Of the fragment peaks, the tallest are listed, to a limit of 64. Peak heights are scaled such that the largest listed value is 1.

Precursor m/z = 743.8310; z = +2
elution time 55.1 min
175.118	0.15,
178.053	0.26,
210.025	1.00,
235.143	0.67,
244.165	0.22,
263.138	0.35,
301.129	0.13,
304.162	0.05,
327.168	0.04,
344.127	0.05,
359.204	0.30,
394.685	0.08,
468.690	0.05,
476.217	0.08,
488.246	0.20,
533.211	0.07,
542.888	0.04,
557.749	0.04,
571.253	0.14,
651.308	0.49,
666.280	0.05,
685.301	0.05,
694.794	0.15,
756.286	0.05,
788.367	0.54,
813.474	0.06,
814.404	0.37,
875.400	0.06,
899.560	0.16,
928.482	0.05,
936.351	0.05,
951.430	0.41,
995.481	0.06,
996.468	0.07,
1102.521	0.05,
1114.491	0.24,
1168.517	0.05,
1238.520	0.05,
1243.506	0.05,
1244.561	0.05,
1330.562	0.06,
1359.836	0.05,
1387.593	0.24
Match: VGSEYYHYESPR (secure)
Modifications: none
Monoisotopic mass: 1485.6525 Da
Error: -3.4 ppm
Peptide ends: one end was not made by the enzyme
Fragment assignments: 788.367 y6; 651.308 y5; 951.430 y7; 359.204 y3; 1387.593 y11; 1114.491 y8; 488.246 y4; 175.118 y1; 394.685 y6++; 476.217 y7++; 1330.562 y10; 557.749 y8++

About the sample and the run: Sample: Salmo salar. Sample conditions: material: blood plasma. Digestion protease: trypsin. Spectra from Q Exactive.